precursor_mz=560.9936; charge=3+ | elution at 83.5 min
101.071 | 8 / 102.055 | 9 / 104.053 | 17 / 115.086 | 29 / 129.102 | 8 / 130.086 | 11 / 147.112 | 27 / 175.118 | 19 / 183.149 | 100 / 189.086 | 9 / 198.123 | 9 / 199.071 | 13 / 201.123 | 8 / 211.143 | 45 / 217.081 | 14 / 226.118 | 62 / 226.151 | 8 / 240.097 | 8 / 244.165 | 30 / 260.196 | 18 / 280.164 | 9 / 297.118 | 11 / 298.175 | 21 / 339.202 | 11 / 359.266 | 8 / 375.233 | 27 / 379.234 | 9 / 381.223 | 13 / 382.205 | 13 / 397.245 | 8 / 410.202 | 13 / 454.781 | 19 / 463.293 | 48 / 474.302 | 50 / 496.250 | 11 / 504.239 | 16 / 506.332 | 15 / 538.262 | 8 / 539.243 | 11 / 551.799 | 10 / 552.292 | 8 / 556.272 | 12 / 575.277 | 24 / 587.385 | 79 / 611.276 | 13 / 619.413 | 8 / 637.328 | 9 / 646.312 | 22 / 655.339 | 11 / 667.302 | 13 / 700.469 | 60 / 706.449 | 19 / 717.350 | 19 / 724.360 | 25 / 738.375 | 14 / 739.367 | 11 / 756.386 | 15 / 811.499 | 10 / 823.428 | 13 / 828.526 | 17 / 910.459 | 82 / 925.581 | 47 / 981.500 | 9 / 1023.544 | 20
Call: QQGLEVTPQILVVTR
ID confidence: firm
Modifications: none; Molecular formula: C74H129N21O23; Precursor mass error: +1.2 ppm; Explained intensity: 41%; Bond coverage: 9 of 14; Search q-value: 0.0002; Organism: Marchantia polymorpha; Precursor neutral mass: 1679.959 Da; Stretches of unproven order: Q1-E5, V13-T14
Assigned peaks: y1 175.118, y3 375.233, y4 474.302, y5 587.385, y6 700.469, y7 828.526, y8 925.581, y8(2+) 463.293, b5 556.272, b6 655.339, b7 756.386, b9 981.500, y7-NH3 811.499, y8-NH3(2+) 454.781, b2-NH3 240.097, b3-NH3 297.118, b4-NH3 410.202, b5-H2O 538.262, b5-NH3 539.243, b6-H2O 637.328, b7-H2O 738.375, a1 101.071, internal-VTP-H2O 280.164, internal-VTP 298.175, internal-PQI 339.202, E immonium 102.055
Another precursor seems to contribute: SENFDELMAAAAEER, 3+, precursor 561.58. Ions: b2 217.081, y4 504.239, y5 575.277, y6 646.312, y7 717.350

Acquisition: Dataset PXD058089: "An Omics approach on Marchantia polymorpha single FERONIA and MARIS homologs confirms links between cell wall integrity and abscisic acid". The sample was obtained from Marchantia polymorpha. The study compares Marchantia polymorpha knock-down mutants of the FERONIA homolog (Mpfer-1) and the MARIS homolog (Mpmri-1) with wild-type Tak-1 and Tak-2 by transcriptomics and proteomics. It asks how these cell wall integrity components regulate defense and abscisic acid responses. Experimental condition: run type: fraction series; material: thallus with rhizoids; pooled conditions: Tak-1, Tak-2, Mpfer-1, Mpmri-1; extract: strong cation exchange fractionation; fraction: SCX fraction 6. Protein digestion was performed with trypsin. Which instrument and fragmentation? Q Exactive Plus and HCD.